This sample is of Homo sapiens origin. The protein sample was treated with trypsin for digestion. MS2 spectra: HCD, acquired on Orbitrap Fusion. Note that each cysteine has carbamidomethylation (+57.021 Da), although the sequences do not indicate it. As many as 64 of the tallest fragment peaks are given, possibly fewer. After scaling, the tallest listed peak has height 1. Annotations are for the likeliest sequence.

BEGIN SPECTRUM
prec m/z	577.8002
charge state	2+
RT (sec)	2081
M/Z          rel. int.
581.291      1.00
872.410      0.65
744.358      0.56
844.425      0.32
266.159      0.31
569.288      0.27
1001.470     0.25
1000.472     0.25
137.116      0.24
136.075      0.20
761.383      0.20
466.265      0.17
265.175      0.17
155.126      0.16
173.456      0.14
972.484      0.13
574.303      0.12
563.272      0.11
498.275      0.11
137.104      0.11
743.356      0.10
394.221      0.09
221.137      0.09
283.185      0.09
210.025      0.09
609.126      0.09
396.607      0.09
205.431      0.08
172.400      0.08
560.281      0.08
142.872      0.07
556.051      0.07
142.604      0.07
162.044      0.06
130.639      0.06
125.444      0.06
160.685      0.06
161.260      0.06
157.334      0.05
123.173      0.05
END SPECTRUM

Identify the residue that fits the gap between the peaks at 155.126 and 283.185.
They sit 128.059 apart, and that matches glutamine (Q) (residue mass 128.059).

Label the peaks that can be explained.
155.126 [y(1)+]; 283.185 [y(2)+]; 574.303 [y(4)+]; 466.265 [b(4)+]; 581.291 [b(5)+]; 744.358 [b(6)+]; 872.410 [b(7)+]; 1000.472 [b(8)+]; 137.116 [y(1)-H2O+]; 265.175 [y(2)-H2O+]; 266.159 [y(2)-NH3+]; 394.221 [y(3)-NH3+]; 563.272 [b(5)-H2O+]; 569.288 [prec-NH3++]; 136.075 [immonium Y]; 1001.470 [b(8)+ isotope]

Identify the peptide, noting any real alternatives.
{"R[+10.0083]LADDYQQK[+8.0142]": "99%"}

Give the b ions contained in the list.
b4, b5, b6, b7 and b8.

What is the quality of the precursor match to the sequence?
m/z calculated: 577.7996. Resulting error: +1.0 ppm.